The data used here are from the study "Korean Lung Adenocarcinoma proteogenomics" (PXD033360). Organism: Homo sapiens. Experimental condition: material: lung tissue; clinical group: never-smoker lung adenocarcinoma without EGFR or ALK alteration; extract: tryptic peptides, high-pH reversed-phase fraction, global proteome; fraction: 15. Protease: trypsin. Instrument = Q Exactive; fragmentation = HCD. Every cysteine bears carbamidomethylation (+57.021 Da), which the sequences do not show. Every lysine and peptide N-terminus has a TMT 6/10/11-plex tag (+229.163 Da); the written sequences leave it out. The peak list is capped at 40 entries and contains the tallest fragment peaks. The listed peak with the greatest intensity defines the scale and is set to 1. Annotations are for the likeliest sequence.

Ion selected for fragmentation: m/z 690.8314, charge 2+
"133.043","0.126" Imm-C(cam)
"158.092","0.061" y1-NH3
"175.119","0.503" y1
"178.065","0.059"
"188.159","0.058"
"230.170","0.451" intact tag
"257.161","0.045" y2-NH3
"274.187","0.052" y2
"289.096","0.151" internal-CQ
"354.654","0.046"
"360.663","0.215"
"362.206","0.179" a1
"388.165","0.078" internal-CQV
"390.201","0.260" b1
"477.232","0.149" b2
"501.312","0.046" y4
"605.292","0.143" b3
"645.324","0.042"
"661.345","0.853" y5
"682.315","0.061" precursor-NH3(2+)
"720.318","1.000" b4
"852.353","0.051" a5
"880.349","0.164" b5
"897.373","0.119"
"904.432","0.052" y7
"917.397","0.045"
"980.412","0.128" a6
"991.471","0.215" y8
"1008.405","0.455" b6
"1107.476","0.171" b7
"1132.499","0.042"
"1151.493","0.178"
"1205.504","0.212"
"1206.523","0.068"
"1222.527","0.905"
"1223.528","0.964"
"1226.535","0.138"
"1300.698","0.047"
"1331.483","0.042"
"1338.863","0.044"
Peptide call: CSQDCQVVR
Estimated confidence: 99%
Molecular formula: C51[13C]4H94N17[15N]O19S2
Monoisotopic mass: 1379.6489 Da
Precursor error: -0.4 ppm
Cleavages seen: 8 of 8
Precursor neutral mass: 1379.648 Da
Order taken from the database: none